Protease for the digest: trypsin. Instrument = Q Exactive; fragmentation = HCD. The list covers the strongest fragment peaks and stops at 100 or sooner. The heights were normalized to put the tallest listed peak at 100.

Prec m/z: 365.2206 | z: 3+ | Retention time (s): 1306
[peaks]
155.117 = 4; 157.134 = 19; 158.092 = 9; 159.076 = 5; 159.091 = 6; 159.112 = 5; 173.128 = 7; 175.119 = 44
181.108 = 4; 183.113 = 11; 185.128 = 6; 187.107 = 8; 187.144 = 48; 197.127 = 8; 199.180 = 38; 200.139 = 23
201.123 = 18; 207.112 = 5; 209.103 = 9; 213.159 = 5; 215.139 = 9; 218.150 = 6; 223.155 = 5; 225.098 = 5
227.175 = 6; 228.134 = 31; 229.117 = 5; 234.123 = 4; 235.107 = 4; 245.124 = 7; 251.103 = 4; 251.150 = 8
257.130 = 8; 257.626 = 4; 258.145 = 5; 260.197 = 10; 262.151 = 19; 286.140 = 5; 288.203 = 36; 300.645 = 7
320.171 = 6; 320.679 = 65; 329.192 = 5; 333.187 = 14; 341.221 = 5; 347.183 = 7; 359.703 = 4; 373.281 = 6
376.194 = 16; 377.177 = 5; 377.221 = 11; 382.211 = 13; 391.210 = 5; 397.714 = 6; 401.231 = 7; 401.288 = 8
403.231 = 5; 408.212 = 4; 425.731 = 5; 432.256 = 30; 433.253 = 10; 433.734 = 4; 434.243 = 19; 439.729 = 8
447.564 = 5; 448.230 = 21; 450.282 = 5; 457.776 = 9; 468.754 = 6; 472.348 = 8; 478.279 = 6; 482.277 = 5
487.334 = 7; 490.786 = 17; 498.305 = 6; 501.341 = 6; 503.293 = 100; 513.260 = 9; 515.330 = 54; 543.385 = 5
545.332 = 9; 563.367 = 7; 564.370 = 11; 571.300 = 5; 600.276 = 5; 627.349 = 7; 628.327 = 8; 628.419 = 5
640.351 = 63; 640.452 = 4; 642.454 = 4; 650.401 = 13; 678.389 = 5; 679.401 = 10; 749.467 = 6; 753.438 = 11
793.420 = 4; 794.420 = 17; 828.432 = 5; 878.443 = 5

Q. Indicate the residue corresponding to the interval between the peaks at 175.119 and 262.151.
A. Between the peaks lies a gap of 87.032, matching serine (S), for which the residue mass is 87.032.

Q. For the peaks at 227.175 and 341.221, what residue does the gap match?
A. Subtraction gives 114.046, which matches the residue mass of asparagine (N) (114.043).

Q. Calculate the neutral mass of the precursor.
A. A neutral mass of 1092.640 Da follows from (m/z − 1.00728) × 3.

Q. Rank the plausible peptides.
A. LLNLHAVASR (firm, 99%)

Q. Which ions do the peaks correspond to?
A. 175.12 = y1 +R | 262.15 = y2 +S | 333.19 = y3 +A | 432.26 = y4 +V | 503.29 = y5 +A | 640.35 = y6 +H | 320.68 = y6²⁺ | 753.44 = y7 +L | 377.22 = y7²⁺ | 434.24 = y8²⁺ +N | 490.79 = y9²⁺ +L | 227.18 = b2 +LL | 341.22 = b3 +N | 158.09 = y1-NH3 | 245.12 = y2-NH3 | 425.73 = y8-NH3²⁺ | 199.18 = a2 | 258.15 = int. VAS | 478.28 = int. LNLH

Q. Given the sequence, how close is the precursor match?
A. m/z (calc) = 365.2207; error = -0.4 ppm.

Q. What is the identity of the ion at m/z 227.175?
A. The signal at m/z 227.175 corresponds to b2, namely the first 2 residues (LL), charge 1+.

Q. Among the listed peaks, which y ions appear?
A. y1, y2, y3, y4, y5, y6, y7, y8 and y9.